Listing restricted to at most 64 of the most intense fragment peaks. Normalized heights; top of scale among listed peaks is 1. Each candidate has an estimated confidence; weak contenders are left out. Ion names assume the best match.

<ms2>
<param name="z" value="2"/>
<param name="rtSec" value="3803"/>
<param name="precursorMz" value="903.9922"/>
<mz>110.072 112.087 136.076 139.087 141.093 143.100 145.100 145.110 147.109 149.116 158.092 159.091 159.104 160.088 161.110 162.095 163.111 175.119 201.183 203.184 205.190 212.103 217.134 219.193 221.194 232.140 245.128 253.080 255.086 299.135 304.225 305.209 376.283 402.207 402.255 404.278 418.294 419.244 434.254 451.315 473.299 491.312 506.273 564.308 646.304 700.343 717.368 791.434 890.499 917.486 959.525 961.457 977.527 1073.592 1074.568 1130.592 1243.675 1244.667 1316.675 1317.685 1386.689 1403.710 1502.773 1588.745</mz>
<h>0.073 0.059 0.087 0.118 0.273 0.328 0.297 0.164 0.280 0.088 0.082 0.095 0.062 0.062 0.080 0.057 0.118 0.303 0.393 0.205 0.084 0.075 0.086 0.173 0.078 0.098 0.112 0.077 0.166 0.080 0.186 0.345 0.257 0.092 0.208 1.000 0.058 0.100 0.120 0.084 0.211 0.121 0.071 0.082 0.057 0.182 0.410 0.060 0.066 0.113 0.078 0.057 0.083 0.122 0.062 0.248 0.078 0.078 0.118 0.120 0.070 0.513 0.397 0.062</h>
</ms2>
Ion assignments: 175.119: y1 +R, 419.244: y3 +PF, 506.273: y4 +S, 717.368: y6 +PN, 917.486: y8 +SI, 1073.592: y10 +GV, 1130.592: y11 +G, 1316.675: y12 +W, 1403.710: y13 +S, 404.278: b1 +[+304.2054]-V, 491.312: b2 +S, 791.434: b5 +WGG, 890.499: b6 +V, 977.527: b7 +S, 158.092: y1-NH3, 402.207: y3-NH3, 700.343: y6-NH3, 1386.689: y13-NH3, 473.299: b2-H2O, 959.525: b7-H2O, 376.283: a1, 212.103: internal PN, 217.134: internal PF-CO, 245.128: internal PF, 299.135: internal PNS, 112.087: imm(R-NH3), 159.091: imm(W), 1317.685: y12 iso1
Shortlist:
* [+304.2054]-VSWGGVSIPNSPFR: 0.99
PTMs: an iTRAQ 8-plex tag on the N-terminus | Elemental formula: C76[13C]7H127N22[15N]O22 | Precursor error: -1.8 ppm | Protein match: Filamin-A (FLNA, P21333) | Taxon: Homo sapiens | Measured neutral mass: 1805.970 Da

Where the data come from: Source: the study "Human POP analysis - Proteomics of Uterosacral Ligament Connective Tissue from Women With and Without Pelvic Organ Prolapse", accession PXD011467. In terms of species, the sample is from Homo sapiens. Experimental condition: material: uterosacral ligament connective tissue. Protein cleavage by trypsin. Instrument for these spectra: Q Exactive.